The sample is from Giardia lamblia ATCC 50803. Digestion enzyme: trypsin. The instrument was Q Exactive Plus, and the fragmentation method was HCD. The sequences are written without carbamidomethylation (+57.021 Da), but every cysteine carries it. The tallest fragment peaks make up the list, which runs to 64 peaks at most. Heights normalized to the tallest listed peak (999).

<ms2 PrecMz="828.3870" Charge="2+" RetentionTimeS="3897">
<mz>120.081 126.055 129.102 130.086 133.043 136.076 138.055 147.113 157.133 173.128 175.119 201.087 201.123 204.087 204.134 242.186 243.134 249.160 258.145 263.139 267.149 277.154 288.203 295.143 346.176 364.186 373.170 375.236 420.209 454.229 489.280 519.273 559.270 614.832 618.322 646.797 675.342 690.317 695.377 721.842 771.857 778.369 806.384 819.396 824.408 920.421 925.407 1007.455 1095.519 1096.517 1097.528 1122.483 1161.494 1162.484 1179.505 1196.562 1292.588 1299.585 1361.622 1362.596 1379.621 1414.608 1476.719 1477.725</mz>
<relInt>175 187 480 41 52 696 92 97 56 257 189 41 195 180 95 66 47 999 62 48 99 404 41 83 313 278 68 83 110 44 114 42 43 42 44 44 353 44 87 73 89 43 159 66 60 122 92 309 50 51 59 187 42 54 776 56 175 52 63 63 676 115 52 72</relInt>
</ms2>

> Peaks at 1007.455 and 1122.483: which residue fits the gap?
A gap of 115.028 fits aspartate (D), residue mass 115.027.

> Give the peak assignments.
* 175.119 = y(1) +R
* 288.203 = y(2) +L
* 375.236 = y(3) +S
* 489.280 = y(4) +N
* 618.322 = y(5) +E
* 675.342 = y(6) +G
* 806.384 = y(7) +M
* 920.421 = y(8) +N
* 1007.455 = y(9) +S
* 1122.483 = y(10) +D
* 1179.505 = y(11) +G
* 1292.588 = y(12) +L
* 646.797 = y(12)^2
* 1379.621 = y(13) +S
* 690.317 = y(13)^2
* 277.154 = b(2) +YI
* 364.186 = b(3) +S
* 1161.494 = y(11)-18
* 1162.484 = y(11)-17
* 1361.622 = y(13)-18
* 1362.596 = y(13)-17
* 346.176 = b(3)-18
* 249.160 = a(2)
* 173.128 = IS-28 internal
* 201.123 = IS internal
* 258.145 = SLG internal
* 373.170 = SLGD internal
* 136.076 = imm Y

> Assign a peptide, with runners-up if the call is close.
  YISLGDSNMGENSLR	confident

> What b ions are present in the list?
b2 and b3.

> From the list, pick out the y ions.
y1, y2, y3, y4, y5, y6, y7, y8, y9, y10, y11, y12 and y13.

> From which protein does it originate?
Vacuolar protein sorting 22 (GL50803_0090710, A8BDI6, Giardia intestinalis), residues 161 to 175.